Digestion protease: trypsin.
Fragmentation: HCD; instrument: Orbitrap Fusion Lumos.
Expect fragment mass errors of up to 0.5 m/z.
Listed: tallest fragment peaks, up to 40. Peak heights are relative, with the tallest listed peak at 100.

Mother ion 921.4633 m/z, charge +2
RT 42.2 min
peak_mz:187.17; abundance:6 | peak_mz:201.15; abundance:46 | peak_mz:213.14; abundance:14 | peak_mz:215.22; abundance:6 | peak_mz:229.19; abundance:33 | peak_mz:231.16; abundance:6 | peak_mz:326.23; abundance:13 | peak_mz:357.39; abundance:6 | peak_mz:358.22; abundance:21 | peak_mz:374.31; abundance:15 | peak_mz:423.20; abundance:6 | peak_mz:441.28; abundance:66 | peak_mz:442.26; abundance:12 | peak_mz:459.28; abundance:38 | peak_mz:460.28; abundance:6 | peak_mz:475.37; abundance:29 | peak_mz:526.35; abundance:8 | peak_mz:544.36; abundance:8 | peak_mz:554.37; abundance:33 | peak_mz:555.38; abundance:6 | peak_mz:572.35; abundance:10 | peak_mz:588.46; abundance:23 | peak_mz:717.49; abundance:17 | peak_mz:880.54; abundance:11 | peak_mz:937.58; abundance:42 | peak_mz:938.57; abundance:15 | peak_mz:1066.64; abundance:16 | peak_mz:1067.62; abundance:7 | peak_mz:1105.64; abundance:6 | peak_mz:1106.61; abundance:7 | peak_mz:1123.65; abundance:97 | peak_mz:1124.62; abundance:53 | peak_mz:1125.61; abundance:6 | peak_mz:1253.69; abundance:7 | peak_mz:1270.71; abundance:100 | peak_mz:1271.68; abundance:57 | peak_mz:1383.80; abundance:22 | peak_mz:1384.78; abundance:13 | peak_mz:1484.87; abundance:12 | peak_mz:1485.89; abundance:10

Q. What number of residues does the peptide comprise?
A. Its length is 16 residues.

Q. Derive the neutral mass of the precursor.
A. 1840.912 Da = 2 × (m/z − 1.00728).

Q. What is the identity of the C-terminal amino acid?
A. Lysine, written K.

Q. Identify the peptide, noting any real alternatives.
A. DIETLFGEGYELTNIK
Match confidence: 99%

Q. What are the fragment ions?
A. y11 = 1270.71, y10 = 1123.65, b4-H2O = 441.28, y11+i = 1271.68, y10+i = 1124.62, a2 = 201.15, y8 = 937.58, b4 = 459.28, b2 = 229.19, b5-H2O = 554.37, y4 = 475.37, y5 = 588.46, y12 = 1383.80, b3 = 358.22, y6 = 717.49, y9 = 1066.64, y8+i = 938.57, y3 = 374.31, y12+i = 1384.78, y13 = 1484.87, b4-H2O+i = 442.26, y7 = 880.54, y13+i = 1485.89, b5 = 572.35, a5 = 544.36, y9+i = 1067.62, y10-NH3 = 1106.61, y11-NH3 = 1253.69, b10 = 1125.61, y10-H2O = 1105.64, y3-NH3 = 357.39, b4+i = 460.28

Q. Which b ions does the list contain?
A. b2, b3, b4, b5 and b10.